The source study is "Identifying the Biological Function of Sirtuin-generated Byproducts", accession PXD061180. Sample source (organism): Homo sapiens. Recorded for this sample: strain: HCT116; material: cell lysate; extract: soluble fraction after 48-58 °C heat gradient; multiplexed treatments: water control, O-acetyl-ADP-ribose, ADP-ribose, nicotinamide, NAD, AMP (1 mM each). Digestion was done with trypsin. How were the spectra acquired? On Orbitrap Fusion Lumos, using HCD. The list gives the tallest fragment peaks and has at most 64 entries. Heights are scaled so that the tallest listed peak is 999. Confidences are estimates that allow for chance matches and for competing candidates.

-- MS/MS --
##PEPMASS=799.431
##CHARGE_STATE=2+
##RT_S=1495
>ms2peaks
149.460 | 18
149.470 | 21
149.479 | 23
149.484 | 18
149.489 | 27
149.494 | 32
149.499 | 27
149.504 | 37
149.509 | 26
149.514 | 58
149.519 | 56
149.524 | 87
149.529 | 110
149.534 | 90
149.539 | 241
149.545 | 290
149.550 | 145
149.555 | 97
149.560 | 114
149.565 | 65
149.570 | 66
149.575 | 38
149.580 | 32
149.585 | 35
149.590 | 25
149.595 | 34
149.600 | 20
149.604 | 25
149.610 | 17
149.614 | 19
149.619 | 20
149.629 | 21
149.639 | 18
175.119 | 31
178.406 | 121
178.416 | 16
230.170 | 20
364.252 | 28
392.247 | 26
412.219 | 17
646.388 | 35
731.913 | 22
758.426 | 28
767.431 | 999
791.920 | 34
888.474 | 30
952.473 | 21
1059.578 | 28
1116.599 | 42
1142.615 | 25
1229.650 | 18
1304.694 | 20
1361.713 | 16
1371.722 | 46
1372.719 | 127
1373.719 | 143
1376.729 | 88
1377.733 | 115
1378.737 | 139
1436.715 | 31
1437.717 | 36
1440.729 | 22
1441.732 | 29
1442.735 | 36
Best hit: [TMTpro]-SM[Oxidation]ANVELSSLAR
Confidence in the match: about even
Neutral mass: 1596.847 Da
Ion assignments:
parent-CH4SO++: 767.431
y6: 646.388
y1: 175.119
b6-CH4SO: 888.474
a1: 364.252
y10: 1059.578
b1: 392.247
y11-CH4SO: 1142.615
b6: 952.473